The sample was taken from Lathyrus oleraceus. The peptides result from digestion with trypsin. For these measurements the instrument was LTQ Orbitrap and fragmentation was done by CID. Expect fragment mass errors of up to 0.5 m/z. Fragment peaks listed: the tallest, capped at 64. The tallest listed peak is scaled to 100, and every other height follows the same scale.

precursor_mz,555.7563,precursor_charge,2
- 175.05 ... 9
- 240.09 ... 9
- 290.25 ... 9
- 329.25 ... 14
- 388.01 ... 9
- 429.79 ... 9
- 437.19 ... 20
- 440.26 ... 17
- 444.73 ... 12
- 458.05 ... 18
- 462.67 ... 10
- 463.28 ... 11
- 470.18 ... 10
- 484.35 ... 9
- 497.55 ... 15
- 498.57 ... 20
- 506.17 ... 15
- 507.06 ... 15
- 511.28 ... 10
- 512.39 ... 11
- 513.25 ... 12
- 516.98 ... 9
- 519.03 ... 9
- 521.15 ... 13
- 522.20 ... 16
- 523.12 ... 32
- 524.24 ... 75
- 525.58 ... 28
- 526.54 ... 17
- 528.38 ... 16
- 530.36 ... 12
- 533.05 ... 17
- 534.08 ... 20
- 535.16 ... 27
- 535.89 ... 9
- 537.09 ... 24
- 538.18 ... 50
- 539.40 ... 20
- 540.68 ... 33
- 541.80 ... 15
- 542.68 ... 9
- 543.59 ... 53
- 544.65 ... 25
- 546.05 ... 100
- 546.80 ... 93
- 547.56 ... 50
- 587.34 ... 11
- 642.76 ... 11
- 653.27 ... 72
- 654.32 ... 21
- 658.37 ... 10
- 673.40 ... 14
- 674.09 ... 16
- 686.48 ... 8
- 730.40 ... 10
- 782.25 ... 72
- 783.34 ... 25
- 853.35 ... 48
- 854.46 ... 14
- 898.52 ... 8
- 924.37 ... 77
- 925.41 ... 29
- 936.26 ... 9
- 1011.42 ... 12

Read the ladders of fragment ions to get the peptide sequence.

Given a precursor m/z of 555.7563 and a charge of 2+, the neutral mass equals 1109.498 Da.

Series: y; read from: C-terminus; start: water plus a proton (19.018):
y1 175.05: +156.03 = R
y2 290.25: +115.20 = D
y3 437.19: +146.94 = F
y4 524.24: +87.05 = S
y5 653.27: +129.03 = E
y6 782.25: +128.98 = E
y7 853.35: +71.10 = A
y8 924.37: +71.02 = A
y9 1011.42: +87.05 = S
Step from the last y ion to MH+: 99.09 = V

b ions: N-terminus first, starting mass one proton (1.007):
b(n) 329.25: +328.24 = an open gap
b(n) 587.34: +258.09 = maybe E + E

Matched to VSAAEESFDR, 1109.499 Da calc.

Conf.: very high
Peak labels: 175.05 = y1 | 240.09 = b3-H2O | 290.25 = y2 | 329.25 = b4 | 437.19 = y3 | 440.26 = b5-H2O | 462.67 = y8^2 | 506.17 = y4-H2O or y9^2 | 524.24 = y4 | 546.80 = p-H2O^2 | 587.34 = b6 | 653.27 = y5 | 654.32 = y5 isotope | 782.25 = y6 | 783.34 = y6 isotope | 853.35 = y7 | 854.46 = y7 isotope | 924.37 = y8 | 925.41 = y8 isotope | 1011.42 = y9